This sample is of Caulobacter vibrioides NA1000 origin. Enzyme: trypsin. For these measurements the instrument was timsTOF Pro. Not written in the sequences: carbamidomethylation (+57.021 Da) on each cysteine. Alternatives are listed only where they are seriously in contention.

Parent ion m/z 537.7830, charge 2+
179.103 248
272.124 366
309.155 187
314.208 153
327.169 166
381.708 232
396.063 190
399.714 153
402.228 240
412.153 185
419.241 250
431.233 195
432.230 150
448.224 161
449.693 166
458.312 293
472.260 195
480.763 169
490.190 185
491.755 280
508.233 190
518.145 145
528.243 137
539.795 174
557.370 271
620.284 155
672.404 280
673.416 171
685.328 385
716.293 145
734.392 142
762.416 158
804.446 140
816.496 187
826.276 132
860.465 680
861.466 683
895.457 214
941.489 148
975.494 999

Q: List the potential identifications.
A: VDGMDVIAVR
Confidence in the match: 99%

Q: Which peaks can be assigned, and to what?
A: y9 at 975.494, y8+i at 861.466, y8 at 860.465, b3 at 272.124, y4 at 458.312, y6 at 672.404, y5 at 557.370, y7^2 at 402.228